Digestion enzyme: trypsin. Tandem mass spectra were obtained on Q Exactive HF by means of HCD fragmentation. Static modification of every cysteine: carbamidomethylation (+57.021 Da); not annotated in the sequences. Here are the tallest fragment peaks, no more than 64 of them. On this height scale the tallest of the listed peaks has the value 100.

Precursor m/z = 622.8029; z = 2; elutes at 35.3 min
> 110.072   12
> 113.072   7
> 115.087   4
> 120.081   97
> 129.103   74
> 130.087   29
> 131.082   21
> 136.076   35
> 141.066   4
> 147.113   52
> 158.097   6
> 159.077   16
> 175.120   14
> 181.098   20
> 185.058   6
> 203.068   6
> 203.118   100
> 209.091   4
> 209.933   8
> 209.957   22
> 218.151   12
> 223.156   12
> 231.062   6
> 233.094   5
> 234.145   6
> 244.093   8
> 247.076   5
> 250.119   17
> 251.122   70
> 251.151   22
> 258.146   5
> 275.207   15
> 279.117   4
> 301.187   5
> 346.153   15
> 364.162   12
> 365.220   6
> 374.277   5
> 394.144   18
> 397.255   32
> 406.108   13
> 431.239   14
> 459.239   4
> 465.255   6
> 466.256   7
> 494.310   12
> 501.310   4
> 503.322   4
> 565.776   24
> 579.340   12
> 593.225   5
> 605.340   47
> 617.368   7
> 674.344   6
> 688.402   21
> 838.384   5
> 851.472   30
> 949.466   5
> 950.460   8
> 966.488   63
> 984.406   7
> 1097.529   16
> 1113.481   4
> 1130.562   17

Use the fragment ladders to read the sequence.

The uncharged mass of the precursor at m/z 622.8029 (2+) is 1243.591 Da.

y ions, from the C-terminus, starting at water plus a proton (19.018):
y1 147.113: +128.095 = K
y2 275.207: +128.094 = K
y3 374.277: +99.070 = V
y4 503.322: +129.045 = E
y5 617.368: +114.046 = N
y6 688.402: +71.034 = A
y7 851.472: +163.070 = Y
y8 966.488: +115.016 = D
y9 1097.529: +131.041 = M
The gap from the last y ion to the whole peptide (MH+) is 147.07, which corresponds to F

b series from the N-terminal end, starting value H+ (1.007):
b2 279.117: +278.110 = tentatively D + Y, or F + M, order unknown
b3 394.144: +115.027 = D

This spectrum was matched to FMDYANEVKK, which has a computed mass of 1243.591 Da.

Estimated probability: 0.99
Peaks accounted for: 120.081 is immonium F; 129.103 is y1-H2O; 251.122 is a2; 966.488 is y8; 147.113 is y1; 136.076 is immonium Y; 851.472 is y7; 130.087 is y1-NH3; 688.402 is y6; 394.144 is b3; 1097.529 is y9; 275.207 is y2; 244.093 is internal NE; 617.368 is y5; 374.277 is y3; 247.076 is internal MD; 949.466 is y8-NH3; 503.322 is y4; 279.117 is b2